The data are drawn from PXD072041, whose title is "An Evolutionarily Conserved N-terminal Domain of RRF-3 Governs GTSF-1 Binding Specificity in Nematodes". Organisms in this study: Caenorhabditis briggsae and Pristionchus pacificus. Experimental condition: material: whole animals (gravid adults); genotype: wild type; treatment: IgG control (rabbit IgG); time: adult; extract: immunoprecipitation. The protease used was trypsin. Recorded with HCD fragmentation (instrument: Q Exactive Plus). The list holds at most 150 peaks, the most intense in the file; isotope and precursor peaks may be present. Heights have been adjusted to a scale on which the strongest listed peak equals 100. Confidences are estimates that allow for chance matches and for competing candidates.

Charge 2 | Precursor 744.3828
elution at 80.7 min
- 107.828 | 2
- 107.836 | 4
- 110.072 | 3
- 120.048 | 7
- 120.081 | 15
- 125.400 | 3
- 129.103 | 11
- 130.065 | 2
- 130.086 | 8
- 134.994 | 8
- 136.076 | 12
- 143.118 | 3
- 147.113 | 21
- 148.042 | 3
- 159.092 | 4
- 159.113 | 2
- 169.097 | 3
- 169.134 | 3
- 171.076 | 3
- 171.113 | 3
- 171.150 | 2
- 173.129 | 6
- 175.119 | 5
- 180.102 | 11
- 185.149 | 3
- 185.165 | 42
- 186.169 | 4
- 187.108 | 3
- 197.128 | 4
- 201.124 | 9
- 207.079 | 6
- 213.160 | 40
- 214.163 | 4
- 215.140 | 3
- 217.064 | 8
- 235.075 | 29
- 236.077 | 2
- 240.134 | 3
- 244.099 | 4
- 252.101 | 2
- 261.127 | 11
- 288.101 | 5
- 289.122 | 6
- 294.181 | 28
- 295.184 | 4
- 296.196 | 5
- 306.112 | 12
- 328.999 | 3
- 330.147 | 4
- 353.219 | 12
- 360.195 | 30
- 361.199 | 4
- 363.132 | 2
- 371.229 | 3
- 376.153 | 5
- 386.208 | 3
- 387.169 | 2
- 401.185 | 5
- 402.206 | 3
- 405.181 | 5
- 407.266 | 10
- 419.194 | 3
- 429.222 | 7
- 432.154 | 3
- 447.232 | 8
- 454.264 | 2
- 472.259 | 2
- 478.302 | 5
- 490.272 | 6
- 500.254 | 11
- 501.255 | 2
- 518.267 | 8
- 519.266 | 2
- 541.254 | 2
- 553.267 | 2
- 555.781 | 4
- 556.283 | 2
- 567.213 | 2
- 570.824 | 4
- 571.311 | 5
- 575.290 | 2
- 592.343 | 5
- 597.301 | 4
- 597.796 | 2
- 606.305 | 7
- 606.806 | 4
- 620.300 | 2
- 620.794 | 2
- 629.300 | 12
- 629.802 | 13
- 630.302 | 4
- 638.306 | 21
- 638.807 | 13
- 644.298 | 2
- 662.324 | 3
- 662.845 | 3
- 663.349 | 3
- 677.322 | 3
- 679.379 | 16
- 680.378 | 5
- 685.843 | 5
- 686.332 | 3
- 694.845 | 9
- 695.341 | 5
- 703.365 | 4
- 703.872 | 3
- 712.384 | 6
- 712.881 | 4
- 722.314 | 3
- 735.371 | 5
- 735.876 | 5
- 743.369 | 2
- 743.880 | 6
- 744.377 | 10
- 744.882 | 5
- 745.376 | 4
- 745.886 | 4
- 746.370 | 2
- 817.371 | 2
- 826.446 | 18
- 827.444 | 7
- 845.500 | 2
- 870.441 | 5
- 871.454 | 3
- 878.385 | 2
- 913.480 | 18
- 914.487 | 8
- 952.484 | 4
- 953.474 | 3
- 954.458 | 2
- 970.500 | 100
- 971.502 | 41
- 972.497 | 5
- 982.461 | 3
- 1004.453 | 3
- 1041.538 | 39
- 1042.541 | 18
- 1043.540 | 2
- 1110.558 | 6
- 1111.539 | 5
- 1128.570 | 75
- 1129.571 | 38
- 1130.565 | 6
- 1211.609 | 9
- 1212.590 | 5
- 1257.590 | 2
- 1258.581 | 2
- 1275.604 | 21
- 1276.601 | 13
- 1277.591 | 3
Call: VLM[Oxidation]SAGSFSNALFK, firm
Modifications: oxidation on M3
Chemical formula: C67H106N16O20S
Precursor mass error: +1.4 ppm
Bond coverage: 13 of 13
Protein match: acid phosphatase (WBGene00093585, A0A2A6CEC8)
Observed mass: 1486.751 Da
Order not fixed by the main ion series: none
Assigned peaks: immonium F 120.081 | y1-H2O 129.103 | y1-NH3 130.086 | y1 147.113 | a2 185.165 | a2 iso1 186.169 | internal M[Oxidation]S-CO 207.079 | b2 213.160 | b2 iso1 214.163 | internal M[Oxidation]S-H2O 217.064 | internal M[Oxidation]S 235.075 | internal M[Oxidation]S iso1 236.077 | internal LM[Oxidation] 261.127 | internal M[Oxidation]SA-H2O 288.101 | y2 294.181 | y2 iso1 295.184 | b3-CH4SO 296.196 | internal M[Oxidation]SA 306.112 | b3 360.195 | b3 iso1 361.199 | internal M[Oxidation]SAG 363.132 | y3 407.266 | internal LM[Oxidation]SA 419.194 | b4-H2O 429.222 | b4 447.232 | b5-CH4SO 454.264 | y4 478.302 | a5 490.272 | b5-H2O 500.254 | b5-H2O iso1 501.255 | b5 518.267 | b5 iso1 519.266 | y11-H2O++ 555.781 | y11-H2O++ iso1 556.283 | b6 575.290 | y5 592.343 | y12-CH4SO++ 606.305 | y12-CH4SO++ iso1 606.806 | y12-H2O++ 629.300 | y12-H2O++ iso1 629.802 | y12-H2O++ iso2 630.302 | y12++ 638.306 | y12++ iso1 638.807 | b7 662.324 | y13-CH4SO++ 662.845 | y13-CH4SO++ iso1 663.349 | y6 679.379 | y6 iso1 680.378 | y13-H2O++ 685.843 | y13-NH3++ 686.332 | y13++ 694.845 | y13++ iso1 695.341 | p-CH4SO++ 712.384 | p-CH4SO++ iso1 712.881 | p-H2O++ 735.371 | p-H2O++ iso1 735.876 | y7 826.446 | y7 iso1 827.444 | y8 913.480 | y8 iso1 914.487 | y9-H2O 952.484 | y9-NH3 953.474 | y9 970.500 | y9 iso1 971.502 | y9 iso2 972.497 | y10 1041.538 | y10 iso1 1042.541 | y10 iso2 1043.540 | y11-H2O 1110.558 | y11-NH3 1111.539 | y11 1128.570 | y11 iso1 1129.571 | y11 iso2 1130.565 | y12-CH4SO 1211.609 | y12-H2O 1257.590 | y12-NH3 1258.581 | y12 1275.604 | y12 iso1 1276.601